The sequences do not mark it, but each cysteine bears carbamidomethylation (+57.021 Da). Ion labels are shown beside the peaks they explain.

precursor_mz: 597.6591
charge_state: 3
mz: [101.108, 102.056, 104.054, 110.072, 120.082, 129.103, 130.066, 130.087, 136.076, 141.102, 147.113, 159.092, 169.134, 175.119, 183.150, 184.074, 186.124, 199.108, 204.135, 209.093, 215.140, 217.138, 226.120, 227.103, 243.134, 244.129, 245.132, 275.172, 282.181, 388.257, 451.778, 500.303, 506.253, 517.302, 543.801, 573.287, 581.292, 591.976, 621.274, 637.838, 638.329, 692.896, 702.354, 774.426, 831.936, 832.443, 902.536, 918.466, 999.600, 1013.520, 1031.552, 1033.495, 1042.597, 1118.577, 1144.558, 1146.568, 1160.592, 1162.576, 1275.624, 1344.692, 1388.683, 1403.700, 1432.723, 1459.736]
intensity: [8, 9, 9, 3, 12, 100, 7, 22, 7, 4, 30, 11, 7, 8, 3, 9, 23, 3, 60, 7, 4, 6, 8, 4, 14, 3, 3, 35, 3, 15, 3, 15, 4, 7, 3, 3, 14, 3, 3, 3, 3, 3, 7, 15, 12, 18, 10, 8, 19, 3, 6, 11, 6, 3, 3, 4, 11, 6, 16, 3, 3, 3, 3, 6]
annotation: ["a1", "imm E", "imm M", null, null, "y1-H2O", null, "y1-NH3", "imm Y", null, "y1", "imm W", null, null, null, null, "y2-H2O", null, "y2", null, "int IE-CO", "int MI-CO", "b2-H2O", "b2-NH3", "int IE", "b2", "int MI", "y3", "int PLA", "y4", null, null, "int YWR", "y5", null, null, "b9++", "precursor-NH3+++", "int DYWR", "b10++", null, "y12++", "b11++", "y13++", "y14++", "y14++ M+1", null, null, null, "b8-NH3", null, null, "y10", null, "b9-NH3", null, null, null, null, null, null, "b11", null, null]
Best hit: KDYWRPLAMIELAGK (0.99)
Molecular formula: C83H131N21O21S | Theoretical neutral mass: 1789.9549 Da | Precursor error: +0.3 ppm | Intensity explained: 71% | Backbone bonds with an ion: 10 of 14 | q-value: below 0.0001 | Protein match: Large ribosomal subunit protein mL67 (mhr1, Q7RYM5) | Position in protein: 128-142 | Neutral mass: 1789.955 Da | Order taken from the database: W4-R5, P6-M9

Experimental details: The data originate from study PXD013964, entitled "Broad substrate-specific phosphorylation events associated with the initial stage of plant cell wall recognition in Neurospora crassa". Material from Neurospora crassa was analysed. Conditions of this sample: strain: FGSC 2489; genotype: wild type; medium: Vogel's salts, pre-grown on 2% sucrose; treatment: D-xylose; dose: 2 mM; time: 2 minute. Enzyme used for proteolysis: trypsin. Spectra from Q Exactive.